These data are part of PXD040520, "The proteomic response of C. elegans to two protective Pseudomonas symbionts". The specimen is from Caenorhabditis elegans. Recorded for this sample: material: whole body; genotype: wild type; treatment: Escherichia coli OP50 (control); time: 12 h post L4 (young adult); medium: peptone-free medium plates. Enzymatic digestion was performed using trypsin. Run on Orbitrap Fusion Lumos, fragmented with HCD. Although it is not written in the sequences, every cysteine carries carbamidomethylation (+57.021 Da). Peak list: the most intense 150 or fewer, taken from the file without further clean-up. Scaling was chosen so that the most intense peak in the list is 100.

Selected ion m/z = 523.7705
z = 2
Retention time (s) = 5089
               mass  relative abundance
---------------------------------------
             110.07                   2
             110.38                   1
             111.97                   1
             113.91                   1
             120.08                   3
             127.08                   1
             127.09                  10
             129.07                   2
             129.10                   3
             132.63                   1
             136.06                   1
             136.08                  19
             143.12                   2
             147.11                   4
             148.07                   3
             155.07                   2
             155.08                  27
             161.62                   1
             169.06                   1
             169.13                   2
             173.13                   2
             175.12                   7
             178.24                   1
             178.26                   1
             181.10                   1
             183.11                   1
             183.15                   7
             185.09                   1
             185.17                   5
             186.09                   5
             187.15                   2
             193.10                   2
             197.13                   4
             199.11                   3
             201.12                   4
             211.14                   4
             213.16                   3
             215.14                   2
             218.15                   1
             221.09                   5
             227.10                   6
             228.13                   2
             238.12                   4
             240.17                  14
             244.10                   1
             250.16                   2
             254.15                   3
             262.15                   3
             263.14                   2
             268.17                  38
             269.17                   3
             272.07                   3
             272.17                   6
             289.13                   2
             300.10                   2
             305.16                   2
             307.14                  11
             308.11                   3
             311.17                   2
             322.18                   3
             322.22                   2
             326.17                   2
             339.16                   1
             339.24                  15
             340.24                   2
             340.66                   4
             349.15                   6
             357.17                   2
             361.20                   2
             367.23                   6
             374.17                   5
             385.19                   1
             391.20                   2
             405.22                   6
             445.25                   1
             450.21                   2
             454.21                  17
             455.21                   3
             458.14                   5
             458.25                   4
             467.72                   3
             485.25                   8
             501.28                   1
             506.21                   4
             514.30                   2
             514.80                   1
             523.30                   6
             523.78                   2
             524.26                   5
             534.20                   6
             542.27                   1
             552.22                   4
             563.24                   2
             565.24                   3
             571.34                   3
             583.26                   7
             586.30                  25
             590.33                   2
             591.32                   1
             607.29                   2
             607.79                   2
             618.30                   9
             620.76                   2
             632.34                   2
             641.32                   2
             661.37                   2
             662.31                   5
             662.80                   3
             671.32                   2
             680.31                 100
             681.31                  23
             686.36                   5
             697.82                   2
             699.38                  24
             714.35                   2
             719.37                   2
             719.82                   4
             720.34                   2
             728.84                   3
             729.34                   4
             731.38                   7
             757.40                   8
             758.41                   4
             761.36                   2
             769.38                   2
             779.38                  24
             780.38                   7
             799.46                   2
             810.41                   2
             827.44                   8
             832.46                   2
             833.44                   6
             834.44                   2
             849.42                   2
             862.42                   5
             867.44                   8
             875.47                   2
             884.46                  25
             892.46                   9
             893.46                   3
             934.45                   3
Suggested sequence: GPIVPEFCK (prob. 99%)
Molecular formula: C48H75N11O13S; Calculated monoisotopic mass: 1045.5267 Da; Precursor error: -0.2 ppm; Intensity explained: 51%; Bond coverage: 7 of 8; Protein match: Proteasome subunit beta (pbs-2, O62102); Location: 233-241; Species: Caenorhabditis elegans; Precursor neutral mass: 1045.526 Da; Order not fixed by the main ion series: G1-P2
Fragment assignments: F immonium 120.08, a(2) 127.09, y(1)-H2O 129.10, y(1) 147.11, b(2) 155.08, internal VP-CO 169.13, internal PI-CO 183.15, internal IV-CO 185.17, internal VP 197.13, internal PE-CO 199.11, internal PI 211.14, internal IV 213.16, internal PE 227.10, a(3) 240.17, b(3)-H2O 250.16, b(3) 268.17, b(3) 13C 269.17, y(2)-H2O 289.13, y(2) 307.14, internal FC 308.11, internal VPE 326.17, a(4) 339.24, a(4) 13C 340.24, y(5)++ 340.66, b(4) 367.23, internal PEF 374.17, y(3) 454.21, y(3) 13C 455.21, internal PEFC 534.20, y(4)-H2O 565.24, y(4) 583.26, y(5) 680.31, y(5) 13C 681.31, y(6)-H2O 761.36, y(6) 779.38, y(6) 13C 780.38, y(7) 892.46, y(7) 13C 893.46
Likely also present: YGQLTYFR [z=2] - y(1) 175.12, b(2) 221.09, b(3) 349.15, y(3) 485.25, y(4) 586.30, y(5) 699.38, y(6) 827.44, y(7) 884.46